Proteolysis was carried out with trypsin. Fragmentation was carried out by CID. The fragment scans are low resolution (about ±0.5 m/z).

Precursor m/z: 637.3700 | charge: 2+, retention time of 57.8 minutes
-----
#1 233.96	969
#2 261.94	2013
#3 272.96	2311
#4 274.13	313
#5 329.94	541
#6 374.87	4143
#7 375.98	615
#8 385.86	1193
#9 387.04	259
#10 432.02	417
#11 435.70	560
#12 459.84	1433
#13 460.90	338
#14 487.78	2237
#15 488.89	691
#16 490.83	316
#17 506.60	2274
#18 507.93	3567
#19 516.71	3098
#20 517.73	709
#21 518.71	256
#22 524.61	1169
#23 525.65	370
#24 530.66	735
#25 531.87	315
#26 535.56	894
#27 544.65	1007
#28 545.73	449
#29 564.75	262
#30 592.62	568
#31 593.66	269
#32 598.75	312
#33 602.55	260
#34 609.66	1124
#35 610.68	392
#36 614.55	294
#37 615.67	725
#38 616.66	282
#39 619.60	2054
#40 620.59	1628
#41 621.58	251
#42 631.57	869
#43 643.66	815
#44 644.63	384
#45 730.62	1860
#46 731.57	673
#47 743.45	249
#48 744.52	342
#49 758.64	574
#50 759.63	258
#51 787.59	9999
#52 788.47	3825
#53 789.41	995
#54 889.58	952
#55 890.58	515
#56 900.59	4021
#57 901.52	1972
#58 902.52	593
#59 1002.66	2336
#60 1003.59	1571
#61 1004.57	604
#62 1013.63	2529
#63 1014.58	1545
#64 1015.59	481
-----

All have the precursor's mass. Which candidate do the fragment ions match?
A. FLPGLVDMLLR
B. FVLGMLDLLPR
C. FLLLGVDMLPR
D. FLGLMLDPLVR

(C)

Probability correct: 0.99
Peak identities:
y4: 516.71
y5: 631.57
y6: 730.62
y7: 787.59
y8: 900.59
y9: 1013.63
b5: 544.65
b6: 643.66
b7: 758.64
b8: 889.58
b9: 1002.66
y5-NH3: 614.55
y4 isotope: 517.73
b5 isotope: 545.73
b6 isotope: 644.63
y6 isotope: 731.57
b7 isotope: 759.63
y7 isotope: 788.47
b8 isotope: 890.58
y8 isotope: 901.52
b9 isotope: 1003.59
y9 isotope: 1014.58